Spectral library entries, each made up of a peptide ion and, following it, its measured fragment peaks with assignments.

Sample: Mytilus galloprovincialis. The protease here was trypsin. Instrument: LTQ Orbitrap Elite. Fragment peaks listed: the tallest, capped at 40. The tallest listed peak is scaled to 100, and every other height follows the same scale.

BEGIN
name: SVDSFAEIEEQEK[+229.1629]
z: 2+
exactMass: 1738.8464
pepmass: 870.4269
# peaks
120.0799 Th, 42 = imm(F)
159.1120 Th, 75 = a2
167.0806 Th, 11
175.1178 Th, 19
187.1063 Th, 34 = b2
195.0754 Th, 100
201.0861 Th, 13
203.0652 Th, 10
207.1119 Th, 15
219.1111 Th, 16
230.1690 Th, 59 = cleaved tag
235.1064 Th, 10
238.1171 Th, 13
253.2400 Th, 36
253.2528 Th, 43
255.2469 Th, 35
255.2595 Th, 27
257.2661 Th, 65
259.2731 Th, 24
261.1213 Th, 9
261.1580 Th, 19
302.1336 Th, 23 = b3
332.1220 Th, 14 = internal DSF-18
348.1539 Th, 9 = internal FAE
350.1320 Th, 10 = internal DSF
371.1532 Th, 12 = b4-18
376.2737 Th, 37 = y1
395.1898 Th, 29
505.3159 Th, 25 = y2
633.3738 Th, 21 = y3
762.4161 Th, 28 = y4
779.3179 Th, 11
810.3383 Th, 11
891.4583 Th, 29 = y5
998.4137 Th, 9
1004.5433 Th, 18 = y6
1133.5745 Th, 8 = y7
1204.6041 Th, 13
1440.6350 Th, 10
1688.4478 Th, 10
END
Confidence: 0.99